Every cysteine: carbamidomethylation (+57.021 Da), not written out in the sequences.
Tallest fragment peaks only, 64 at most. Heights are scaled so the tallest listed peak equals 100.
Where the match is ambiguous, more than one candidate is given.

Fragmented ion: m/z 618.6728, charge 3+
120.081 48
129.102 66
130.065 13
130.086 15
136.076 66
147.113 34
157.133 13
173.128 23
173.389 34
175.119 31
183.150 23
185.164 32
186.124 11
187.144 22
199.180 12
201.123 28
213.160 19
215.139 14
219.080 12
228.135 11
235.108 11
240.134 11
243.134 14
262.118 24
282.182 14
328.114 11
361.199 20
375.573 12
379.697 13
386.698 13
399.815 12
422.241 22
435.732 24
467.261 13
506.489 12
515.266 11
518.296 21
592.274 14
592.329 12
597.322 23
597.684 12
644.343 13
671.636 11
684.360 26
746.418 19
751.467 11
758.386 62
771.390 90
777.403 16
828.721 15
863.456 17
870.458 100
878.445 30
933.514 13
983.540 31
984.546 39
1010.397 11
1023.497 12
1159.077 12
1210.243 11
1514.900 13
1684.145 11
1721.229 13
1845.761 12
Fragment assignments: 175.119 (y1 +R) | 361.199 (y2 +W) | 597.322 (y4 +HV) | 684.360 (y5 +S) | 771.390 (y6 +S) | 870.458 (y7 +V) | 435.732 (y7²⁺) | 983.540 (y8 +L) | 863.456 (y15²⁺) | 644.343 (b6) | 758.386 (b7 +N) | 379.697 (b7²⁺) | 984.546 (b9 +LL) | 282.182 (int. PIA)
Hits: {"KPIASM[Oxidation]NLLVSSHVWR": "99%"}
Chemical formula: C83H136N24O22S
Precursor error: -0.9 ppm
Cleavages seen: 10 of 15
Precursor neutral mass: 1852.997 Da

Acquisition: Experimental condition: organism: human gut microbiota; material: fecal microbes (stool). Proteins were digested with trypsin. Setup: Orbitrap Fusion, HCD.